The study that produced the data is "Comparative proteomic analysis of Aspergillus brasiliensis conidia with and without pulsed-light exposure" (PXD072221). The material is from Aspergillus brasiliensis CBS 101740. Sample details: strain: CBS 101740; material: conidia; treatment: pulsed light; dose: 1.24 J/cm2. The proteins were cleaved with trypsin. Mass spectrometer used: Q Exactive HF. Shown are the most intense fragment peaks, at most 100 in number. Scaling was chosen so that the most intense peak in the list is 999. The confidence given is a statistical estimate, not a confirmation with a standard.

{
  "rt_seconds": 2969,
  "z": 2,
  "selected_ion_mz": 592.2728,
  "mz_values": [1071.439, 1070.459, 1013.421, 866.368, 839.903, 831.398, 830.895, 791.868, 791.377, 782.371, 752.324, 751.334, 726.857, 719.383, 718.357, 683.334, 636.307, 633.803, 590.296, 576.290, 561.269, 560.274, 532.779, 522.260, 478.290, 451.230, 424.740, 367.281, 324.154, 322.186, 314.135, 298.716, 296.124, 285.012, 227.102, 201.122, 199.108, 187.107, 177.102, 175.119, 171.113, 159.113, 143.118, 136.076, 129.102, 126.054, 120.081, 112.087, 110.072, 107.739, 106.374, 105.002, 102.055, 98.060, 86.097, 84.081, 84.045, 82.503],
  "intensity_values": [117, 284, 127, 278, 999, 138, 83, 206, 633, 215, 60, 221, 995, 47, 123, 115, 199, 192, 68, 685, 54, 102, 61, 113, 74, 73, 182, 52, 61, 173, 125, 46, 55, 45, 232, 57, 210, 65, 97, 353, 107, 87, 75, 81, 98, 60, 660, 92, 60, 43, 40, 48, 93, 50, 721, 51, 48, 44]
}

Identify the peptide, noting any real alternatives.
- LGFDDNAEFR: 0.99

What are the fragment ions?
- y1, 175.12
- y2, 322.19
- y3, 451.23
- y4, 522.26
- y5, 636.31
- y6, 751.33
- y7, 866.37
- y8, 1013.42
- y9, 1070.46
- b2, 171.11
- a2, 143.12
- E-18 immonium, 84.05
- L/I immonium, 86.10
- E immonium, 102.06
- R-17 immonium, 112.09
- F immonium, 120.08

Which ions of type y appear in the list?
y1, y2, y3, y4, y5, y6, y7, y8 and y9.

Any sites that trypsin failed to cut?
No site was missed.

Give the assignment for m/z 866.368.
The peak at m/z 866.368 is assigned to y7, which represents the last 7 residues (DDNAEFR), charge 1+.